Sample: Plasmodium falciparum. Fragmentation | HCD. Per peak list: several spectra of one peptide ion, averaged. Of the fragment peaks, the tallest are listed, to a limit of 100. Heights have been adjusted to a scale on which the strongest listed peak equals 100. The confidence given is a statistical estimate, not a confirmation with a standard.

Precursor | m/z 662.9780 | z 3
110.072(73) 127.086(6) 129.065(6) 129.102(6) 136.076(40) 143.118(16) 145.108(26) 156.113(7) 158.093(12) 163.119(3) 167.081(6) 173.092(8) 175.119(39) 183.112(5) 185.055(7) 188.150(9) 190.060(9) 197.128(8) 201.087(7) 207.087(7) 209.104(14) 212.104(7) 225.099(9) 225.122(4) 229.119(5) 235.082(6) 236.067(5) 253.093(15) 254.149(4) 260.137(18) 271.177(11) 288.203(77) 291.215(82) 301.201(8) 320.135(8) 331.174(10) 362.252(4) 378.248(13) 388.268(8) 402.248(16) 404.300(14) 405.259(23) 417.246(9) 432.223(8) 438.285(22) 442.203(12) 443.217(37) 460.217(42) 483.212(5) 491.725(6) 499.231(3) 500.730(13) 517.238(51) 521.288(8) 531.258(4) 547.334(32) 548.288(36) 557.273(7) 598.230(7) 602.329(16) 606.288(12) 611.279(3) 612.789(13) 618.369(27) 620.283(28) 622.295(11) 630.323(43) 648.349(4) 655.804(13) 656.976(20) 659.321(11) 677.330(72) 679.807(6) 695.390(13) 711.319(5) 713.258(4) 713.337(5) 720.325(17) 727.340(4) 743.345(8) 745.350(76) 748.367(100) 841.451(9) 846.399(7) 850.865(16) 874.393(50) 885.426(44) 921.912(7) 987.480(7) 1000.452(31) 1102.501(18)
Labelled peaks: y(1) +R at 175.119; y(2) +L at 288.203; y(3) +E at 417.246; y(4) +M at 548.288; y(5) +E at 677.330; y(6) +A at 748.367; y(7) +H at 885.426; y(7)++ at 443.217; y(8) +D at 1000.452; y(8)++ at 500.730; y(9)++ +I at 557.273; b(1) +[iTRAQ4plex]-D at 260.137; b(2) +A at 331.174; b(3) +E at 460.217; b(4) +G at 517.238; b(5) +L at 630.323; b(6) +D at 745.350; b(7) +E at 874.393; b(8) +I at 987.480; b(9) +D at 1102.501; b(10)++ +H at 620.283; b(11)++ +A at 655.804; b(12)++ +E at 720.325; y(1)-NH3 at 158.093; y(2)-NH3 at 271.177; y(4)-NH3 at 531.258; y(5)-H2O at 659.321; y(8)-H2O++ at 491.725; y(10)-H2O++ at 612.789; b(3)-H2O at 442.203; b(4)-H2O at 499.231; b(6)-H2O at 727.340; b(10)-H2O++ at 611.279; b(12)-H2O++ at 711.319; a(3) at 432.223; a(5) at 602.329; a(7) at 846.399; precursor-H2O+++ at 656.976; int(AE-CO) at 173.092; int(AE) at 201.087; int(HA) at 209.104; int(DH-CO) at 225.099; int(LD) at 229.119; int(DH) at 253.093; H immonium at 110.072; whole tag at 145.108
Plausible peptides:
  [iTRAQ4plex]-DAEGLDEIDHAEMELR - near certain
Theoretical neutral mass: 1985.9122 Da
Matched intensity: 68%
Bonds covered: 15 of 15
Order taken from the database: none